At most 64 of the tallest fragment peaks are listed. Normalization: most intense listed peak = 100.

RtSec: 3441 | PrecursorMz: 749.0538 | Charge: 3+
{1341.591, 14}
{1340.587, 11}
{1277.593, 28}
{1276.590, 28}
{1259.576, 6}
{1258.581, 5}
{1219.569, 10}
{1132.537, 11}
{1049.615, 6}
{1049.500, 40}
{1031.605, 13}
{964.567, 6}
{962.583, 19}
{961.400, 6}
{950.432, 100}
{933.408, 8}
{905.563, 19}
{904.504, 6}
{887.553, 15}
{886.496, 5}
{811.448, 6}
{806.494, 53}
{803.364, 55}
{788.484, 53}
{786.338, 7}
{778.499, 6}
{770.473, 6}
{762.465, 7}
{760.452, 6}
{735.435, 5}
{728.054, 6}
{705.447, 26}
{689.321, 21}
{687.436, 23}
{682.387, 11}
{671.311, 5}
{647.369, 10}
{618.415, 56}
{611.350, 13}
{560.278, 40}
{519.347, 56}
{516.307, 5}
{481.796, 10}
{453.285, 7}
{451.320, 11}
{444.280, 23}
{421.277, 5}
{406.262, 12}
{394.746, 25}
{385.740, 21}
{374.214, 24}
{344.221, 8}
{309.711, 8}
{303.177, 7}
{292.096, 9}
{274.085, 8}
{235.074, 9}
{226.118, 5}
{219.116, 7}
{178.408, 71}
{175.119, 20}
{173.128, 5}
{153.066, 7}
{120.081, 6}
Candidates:
- (+304.21)-TLVSTVGSM(+15.99)VFNEGEAQR (confidence 99%)
Modified residues: a TMTpro tag on the N-terminus and oxidation on M9
Elemental formula: C89[13C]7H158N24[15N]2O33S
Monoisotopic mass: 2244.1381 Da
Precursor mass error: +0.7 ppm
Bond coverage: 16 of 17
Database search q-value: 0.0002
Taxon: Homo sapiens
Precursor neutral mass: 2244.140 Da
Annotation: 120.081 imm F; 175.119 y1; 235.074 internal-SM(+15.99); 274.085 internal-GSM(+15.99)-H2O; 292.096 internal-GSM(+15.99); 303.177 y2; 374.214 y3; 406.262 b1; 519.347 b2; 560.278 y5; 618.415 b3; 671.311 y6-H2O; 687.436 b4-H2O; 689.321 y6; 705.447 b4; 778.499 a5; 786.338 y7-NH3; 788.484 b5-H2O; 803.364 y7; 806.494 b5; 887.553 b6-H2O; 905.563 b6; 933.408 y8-NH3; 950.432 y8; 962.583 b7; 1031.605 b8-H2O; 1049.500 y9; 1049.615 b8; 1132.537 y10-CH4SO; 1219.569 y11-CH4SO; 1276.590 y12-CH4SO; 1277.593 y12-CH4SO 13C; 1340.587 y12; 1341.591 y12 13C

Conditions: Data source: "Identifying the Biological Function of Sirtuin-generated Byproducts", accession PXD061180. This sample is of Homo sapiens origin. Proteins were digested with trypsin. Instrument = Orbitrap Fusion Lumos; fragmentation = HCD.